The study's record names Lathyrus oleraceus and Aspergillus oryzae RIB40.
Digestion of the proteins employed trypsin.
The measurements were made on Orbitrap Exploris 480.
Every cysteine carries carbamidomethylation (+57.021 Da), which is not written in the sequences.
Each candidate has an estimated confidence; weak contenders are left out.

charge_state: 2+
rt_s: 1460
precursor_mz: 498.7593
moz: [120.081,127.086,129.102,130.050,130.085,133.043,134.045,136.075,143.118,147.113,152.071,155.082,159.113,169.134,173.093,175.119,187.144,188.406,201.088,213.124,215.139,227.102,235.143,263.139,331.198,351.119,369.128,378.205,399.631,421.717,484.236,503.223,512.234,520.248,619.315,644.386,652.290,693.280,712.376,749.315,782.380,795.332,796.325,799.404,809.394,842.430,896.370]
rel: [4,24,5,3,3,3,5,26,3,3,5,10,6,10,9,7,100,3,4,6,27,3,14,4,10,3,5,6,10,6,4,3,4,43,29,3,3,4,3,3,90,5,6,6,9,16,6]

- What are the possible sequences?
  TIYVGNSSR
Match confidence: 0.95
Alternative assignments: -

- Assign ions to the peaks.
  187.144 [a_2], 782.380 [y_7], 520.248 [y_5], 619.315 [y_6], 215.139 [b_2], 136.075 [immonium Y], 235.143 [internal YV-CO], 175.119 [y_1], 378.205 [b_3], 263.139 [internal YV], 503.223 [y_5-NH3]

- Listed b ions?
  b2 and b3.